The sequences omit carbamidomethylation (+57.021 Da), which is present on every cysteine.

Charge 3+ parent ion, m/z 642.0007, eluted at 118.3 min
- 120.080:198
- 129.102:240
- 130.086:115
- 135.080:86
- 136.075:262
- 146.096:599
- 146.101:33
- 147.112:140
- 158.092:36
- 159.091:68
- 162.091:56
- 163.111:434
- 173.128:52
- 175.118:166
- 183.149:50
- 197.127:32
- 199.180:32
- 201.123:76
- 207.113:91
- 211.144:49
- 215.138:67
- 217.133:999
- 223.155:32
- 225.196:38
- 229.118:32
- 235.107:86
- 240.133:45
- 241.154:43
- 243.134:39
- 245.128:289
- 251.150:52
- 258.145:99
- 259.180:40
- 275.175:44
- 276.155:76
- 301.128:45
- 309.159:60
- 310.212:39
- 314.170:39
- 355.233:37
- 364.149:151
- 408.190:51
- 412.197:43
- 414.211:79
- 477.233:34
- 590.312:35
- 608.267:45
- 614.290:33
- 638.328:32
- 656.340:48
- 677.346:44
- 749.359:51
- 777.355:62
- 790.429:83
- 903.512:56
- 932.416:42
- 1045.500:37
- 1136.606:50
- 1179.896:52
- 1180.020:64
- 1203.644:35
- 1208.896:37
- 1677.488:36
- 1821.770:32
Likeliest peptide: [+26.0157]-AFYAELYHIISSNLEK
Match probability: 90%
Modifications: an acetaldehyde adduct on the N-terminus | Mass error: +1.3 ppm | Matched intensity: 58% | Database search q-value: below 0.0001 | From protein: Proteasome activator complex subunit 2 (PSME2, Q9UL46) | Location: 211-226 | Protein's organism: Homo sapiens
What each peak is:
120.080: immonium F
129.102: y1-H2O
130.086: y1-NH3
136.075: immonium Y
147.112: y1
173.128: IS-CO internal
201.123: IS internal
207.113: YA-CO internal
215.138: EL-CO internal
217.133: a2
223.155: HI-CO internal
235.107: YA internal
243.134: EL internal
245.128: b2
251.150: HI internal
258.145: y2-H2O
276.155: y2
301.128: YH internal
314.170: AEL internal
364.149: YAE internal
408.190: b3
414.211: LYH internal
477.233: YAEL internal
590.312: y5
608.267: b5
677.346: y6
790.429: y7
903.512: y8
1203.644: y10

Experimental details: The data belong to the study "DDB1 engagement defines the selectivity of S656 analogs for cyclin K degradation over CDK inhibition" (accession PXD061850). The origin of the sample is Homo sapiens. Sample conditions: strain: OCI-AML5; material: cells. The proteins had been digested by trypsin. Fragmentation: HCD; instrument: Q Exactive HF.